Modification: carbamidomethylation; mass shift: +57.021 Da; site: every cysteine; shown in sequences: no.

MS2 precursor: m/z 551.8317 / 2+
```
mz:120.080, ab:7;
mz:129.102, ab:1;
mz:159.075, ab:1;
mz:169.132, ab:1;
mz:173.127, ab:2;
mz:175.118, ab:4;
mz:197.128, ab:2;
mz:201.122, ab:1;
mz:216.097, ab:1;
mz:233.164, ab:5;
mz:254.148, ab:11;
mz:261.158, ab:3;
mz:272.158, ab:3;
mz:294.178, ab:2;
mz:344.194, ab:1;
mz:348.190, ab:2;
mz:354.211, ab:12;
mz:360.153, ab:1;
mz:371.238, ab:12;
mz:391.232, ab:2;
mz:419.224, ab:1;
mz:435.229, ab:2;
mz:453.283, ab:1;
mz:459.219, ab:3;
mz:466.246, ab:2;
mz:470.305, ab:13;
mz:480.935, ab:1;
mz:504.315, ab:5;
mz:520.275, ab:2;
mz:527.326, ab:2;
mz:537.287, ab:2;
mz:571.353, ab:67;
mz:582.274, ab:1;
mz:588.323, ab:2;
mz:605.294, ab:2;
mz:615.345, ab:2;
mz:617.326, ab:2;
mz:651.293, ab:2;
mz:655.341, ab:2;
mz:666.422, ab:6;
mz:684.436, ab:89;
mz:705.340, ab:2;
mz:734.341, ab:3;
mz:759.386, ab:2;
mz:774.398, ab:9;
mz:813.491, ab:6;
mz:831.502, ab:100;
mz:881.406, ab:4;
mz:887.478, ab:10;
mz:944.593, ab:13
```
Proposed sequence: ASLFLTVPVR (very strong)
Calculated monoisotopic mass: 1101.6546 Da; Share of listed intensity explained: 85%; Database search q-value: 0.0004; Protein: NADP-dependent oxidoreductase domain-containing protein (PPAR00522_LOCUS21660, A0A7S0VKS4); Location: 155-164; Stretches of unproven order: A1-S2, P8-V9
Peak assignments: 175.12 (y1); 371.24 (y3); 470.31 (y4); 571.35 (y5); 684.44 (y6); 831.50 (y7); 944.59 (y8); 159.08 (b2); 272.16 (b3); 419.22 (b4); 354.21 (y3-NH3); 453.28 (y4-NH3); 666.42 (y6-H2O); 813.49 (y7-H2O); 254.15 (b3-H2O); 615.35 (b6-H2O); 391.23 (a4); 169.13 (internal VP-CO); 173.13 (internal SL-CO); 197.13 (internal VP); 201.12 (internal SL); 233.16 (internal LF-CO); 261.16 (internal LF); 348.19 (internal SLF); 120.08 (imm F)

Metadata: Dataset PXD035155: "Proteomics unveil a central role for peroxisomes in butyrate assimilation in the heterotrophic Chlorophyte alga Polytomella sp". The biological material was derived from Polytomella sp. SAG 198.80. Sample details: strain: SAG 198.80; material: cells; medium: HAP medium with acetate (1 gC/L); time: exponential growth phase. Peptides were generated by digestion with trypsin. Which instrument? Q Exactive HF.